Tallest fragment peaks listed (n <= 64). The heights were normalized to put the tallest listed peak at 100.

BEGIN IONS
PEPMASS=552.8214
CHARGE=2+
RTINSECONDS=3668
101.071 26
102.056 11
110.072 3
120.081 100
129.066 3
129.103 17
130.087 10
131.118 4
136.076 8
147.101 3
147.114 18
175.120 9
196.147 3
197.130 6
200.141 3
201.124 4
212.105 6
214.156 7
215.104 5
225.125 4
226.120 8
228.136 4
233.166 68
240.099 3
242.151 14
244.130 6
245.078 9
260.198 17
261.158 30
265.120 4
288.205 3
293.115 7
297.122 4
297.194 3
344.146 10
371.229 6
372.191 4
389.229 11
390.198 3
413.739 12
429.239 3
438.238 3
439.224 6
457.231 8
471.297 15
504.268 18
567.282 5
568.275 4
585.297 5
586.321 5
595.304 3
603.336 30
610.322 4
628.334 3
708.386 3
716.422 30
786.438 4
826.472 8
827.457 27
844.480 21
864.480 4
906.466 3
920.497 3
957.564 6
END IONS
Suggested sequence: FLQIVDELK, almost certain
Formula: C52H85N11O15
Precursor mass error: +5.1 ppm
Matched intensity: 74%
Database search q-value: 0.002
From protein: rRNA methyltransferase 1, mitochondrial (MRM1, P25270)
Protein's organism: Saccharomyces cerevisiae
Measured neutral mass: 1103.628 Da
Order taken from the database: D6-E7
Matched peaks: 101.071 -> Imm-Q; 102.056 -> Imm-E; 120.081 -> Imm-F; 129.103 -> y(1)-H2O; 130.087 -> y(1)-NH3; 147.114 -> y(1); 214.156 -> internal LQ-CO; 215.104 -> internal VD; 233.166 -> a(2); 242.151 -> internal LQ; 245.078 -> internal DE; 260.198 -> y(2); 261.158 -> b(2); 344.146 -> internal VDE; 371.229 -> y(3)-H2O; 372.191 -> b(3)-NH3; 413.739 -> y(7)-H2O++; 457.231 -> internal IVDE; 504.268 -> y(4); 603.336 -> y(5); 716.422 -> y(6); 826.472 -> y(7)-H2O; 827.457 -> y(7)-NH3; 844.480 -> y(7); 957.564 -> y(8)
Probably co-isolated: QVALSEIESLDPGAVK (3+, m/z 552.64): 228.136 -> b(2); 471.297 -> y(5); 586.321 -> y(6); 628.334 -> b(6); 786.438 -> y(8)

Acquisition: Source organism: Saccharomyces cerevisiae. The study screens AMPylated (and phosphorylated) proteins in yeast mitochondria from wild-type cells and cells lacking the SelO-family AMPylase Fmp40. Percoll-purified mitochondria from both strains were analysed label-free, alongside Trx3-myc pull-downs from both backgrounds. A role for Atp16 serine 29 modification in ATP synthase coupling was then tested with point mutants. Percoll-gradient purified mitochondria from YPGlyA-grown cells, guanidine lysis, acetone precipitation, tryptic digestion; Evosep One with Orbitrap Exploris 480, DDA positive mode; searches include phosphoadenosine (HKSTY) and phosphorylation variable modifications. Conditions of this sample: material: mitochondria; genotype: fmp40 deletion; method: Orbitrap Exploris 480, DDA positive mode. Proteins were digested with trypsin. The experiment used HCD for fragmentation.